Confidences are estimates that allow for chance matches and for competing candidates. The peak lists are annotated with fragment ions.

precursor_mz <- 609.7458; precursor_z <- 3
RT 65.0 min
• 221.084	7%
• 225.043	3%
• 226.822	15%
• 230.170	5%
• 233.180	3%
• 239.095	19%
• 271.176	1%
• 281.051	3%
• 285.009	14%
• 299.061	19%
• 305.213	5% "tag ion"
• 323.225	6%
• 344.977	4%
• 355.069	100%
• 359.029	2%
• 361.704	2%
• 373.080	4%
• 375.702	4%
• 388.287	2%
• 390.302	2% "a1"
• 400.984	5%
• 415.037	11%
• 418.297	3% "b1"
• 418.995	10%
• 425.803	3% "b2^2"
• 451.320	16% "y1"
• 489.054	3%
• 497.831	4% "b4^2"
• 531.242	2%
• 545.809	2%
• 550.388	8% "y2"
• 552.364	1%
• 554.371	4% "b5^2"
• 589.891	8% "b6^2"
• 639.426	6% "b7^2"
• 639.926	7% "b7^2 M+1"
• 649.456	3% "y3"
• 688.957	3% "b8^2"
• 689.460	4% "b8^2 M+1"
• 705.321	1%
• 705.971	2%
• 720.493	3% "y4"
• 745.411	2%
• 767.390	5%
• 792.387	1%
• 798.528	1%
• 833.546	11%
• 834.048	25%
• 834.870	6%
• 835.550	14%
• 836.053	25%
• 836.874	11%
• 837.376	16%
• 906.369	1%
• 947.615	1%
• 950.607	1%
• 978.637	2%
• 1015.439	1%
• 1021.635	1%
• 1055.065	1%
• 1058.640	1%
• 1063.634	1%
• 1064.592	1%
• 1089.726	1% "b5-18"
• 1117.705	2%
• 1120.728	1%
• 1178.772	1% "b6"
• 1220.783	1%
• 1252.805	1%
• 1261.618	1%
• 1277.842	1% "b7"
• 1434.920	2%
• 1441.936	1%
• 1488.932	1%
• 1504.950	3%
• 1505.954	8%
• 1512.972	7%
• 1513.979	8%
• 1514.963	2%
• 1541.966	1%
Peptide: [+304.2071]-LK[+304.2071]GSLAVVK[+304.2071] (90%)
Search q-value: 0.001
Taxon: Bdellovibrio bacteriovorus

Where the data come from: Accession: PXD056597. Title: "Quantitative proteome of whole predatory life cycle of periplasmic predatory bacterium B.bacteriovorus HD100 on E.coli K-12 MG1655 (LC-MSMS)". This sample is of Bdellovibrio bacteriovorus HD100 origin. Conditions of this sample: strain: HD100 and K-12 MG1655; material: cell pellet; genotype: wild type; medium: Ca/HEPES buffer. Cleaved with trypsin. These spectra were measured on Orbitrap Fusion Lumos.